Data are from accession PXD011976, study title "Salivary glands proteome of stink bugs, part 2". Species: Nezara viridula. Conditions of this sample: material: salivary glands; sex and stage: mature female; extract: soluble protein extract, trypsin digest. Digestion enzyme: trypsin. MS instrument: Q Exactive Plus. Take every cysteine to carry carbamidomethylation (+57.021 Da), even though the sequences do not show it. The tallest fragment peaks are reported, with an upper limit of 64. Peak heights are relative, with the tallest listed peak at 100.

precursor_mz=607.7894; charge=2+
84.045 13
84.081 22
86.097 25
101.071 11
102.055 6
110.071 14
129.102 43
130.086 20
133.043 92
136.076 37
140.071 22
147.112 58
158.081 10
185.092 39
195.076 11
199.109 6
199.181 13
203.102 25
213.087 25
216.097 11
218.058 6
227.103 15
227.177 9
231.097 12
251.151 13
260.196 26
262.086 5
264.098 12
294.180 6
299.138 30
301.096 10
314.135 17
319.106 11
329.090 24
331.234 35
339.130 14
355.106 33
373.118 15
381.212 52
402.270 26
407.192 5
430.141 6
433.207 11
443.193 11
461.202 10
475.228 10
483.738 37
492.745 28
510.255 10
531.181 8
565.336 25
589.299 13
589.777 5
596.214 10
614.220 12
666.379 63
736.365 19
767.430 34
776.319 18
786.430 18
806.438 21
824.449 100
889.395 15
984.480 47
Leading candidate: ETCGTTYAALK (prob. 99%)
Modifications: only the fixed ones | Monoisotopic mass: 1213.5649 Da | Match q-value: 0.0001 | Protein's organism: Nezara viridula | Measured neutral mass: 1213.564 Da | Residues whose order the peaks leave open: E1-T2
What each peak is:
y8: 824.45
imm C(cam): 133.04
y6: 666.38
y1: 147.11
y9: 984.48
y1-18: 129.10
imm Y: 136.08
y9-18(2+): 483.74
y3: 331.23
y7: 767.43
y9(2+): 492.75
y4: 402.27
y2: 260.20
y5: 565.34
a2: 203.10
b2-18: 213.09
imm L/I: 86.10
imm K-17: 84.08
y8-18: 806.44
y1-17: 130.09
b3-18: 373.12
imm E-18: 84.05
b2: 231.10
int TCG: 319.11
int TCG-18: 301.10
b5-18: 531.18
a1: 102.06
int CG: 218.06
b4-18: 430.14
int TC: 262.09
int TYAA: 407.19